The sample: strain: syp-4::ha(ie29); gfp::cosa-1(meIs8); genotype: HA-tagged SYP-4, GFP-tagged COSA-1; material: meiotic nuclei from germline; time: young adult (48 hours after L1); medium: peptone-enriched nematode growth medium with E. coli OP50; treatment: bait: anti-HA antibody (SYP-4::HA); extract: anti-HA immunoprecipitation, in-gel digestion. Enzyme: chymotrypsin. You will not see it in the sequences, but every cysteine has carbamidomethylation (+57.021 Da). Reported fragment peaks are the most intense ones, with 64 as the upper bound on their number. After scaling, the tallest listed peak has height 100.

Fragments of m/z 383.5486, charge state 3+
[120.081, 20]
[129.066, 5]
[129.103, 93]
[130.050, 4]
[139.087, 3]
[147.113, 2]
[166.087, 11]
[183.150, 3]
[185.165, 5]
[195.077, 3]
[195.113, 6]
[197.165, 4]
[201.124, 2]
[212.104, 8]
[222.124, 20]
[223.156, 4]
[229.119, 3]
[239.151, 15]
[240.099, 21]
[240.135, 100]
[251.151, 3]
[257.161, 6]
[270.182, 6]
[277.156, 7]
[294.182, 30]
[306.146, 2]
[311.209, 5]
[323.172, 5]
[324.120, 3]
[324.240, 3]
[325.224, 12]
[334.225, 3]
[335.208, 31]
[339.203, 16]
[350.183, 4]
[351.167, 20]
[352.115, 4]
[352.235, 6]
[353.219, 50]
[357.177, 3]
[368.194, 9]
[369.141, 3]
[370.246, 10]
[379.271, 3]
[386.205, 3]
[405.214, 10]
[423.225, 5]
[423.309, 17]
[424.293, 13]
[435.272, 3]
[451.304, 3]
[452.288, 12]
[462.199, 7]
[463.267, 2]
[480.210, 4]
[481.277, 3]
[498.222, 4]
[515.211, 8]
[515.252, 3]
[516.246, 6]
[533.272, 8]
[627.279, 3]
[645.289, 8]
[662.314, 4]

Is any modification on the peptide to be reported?
None.

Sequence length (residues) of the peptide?
9 residues.

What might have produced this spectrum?
QKIVEQEKF
Estimated confidence: 99%

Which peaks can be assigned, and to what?
120.08 → b2-H2O^2
166.09 → y1
201.12 → int. VE-CO
229.12 → int. VE
239.15 → b2-H2O
240.14 → b2-NH3
257.16 → b2
277.16 → y2-NH3
294.18 → y2
352.24 → b3-H2O
353.22 → b3-NH3
357.18 → int. VEQ
368.19 → int. QEK-H2O
370.25 → b3
386.21 → int. QEK
405.21 → y3-H2O
423.23 → y3
451.30 → b4-H2O
452.29 → b4-NH3
533.27 → y4-H2O
662.31 → y5-H2O

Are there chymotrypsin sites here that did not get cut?
Zero missed sites.

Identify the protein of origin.
Electron transfer flavoprotein subunit beta (etfb-1, Q9TXI4), residues 106 to 114.

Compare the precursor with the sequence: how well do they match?
Theoretical m/z 383.5485; mass error +0.2 ppm.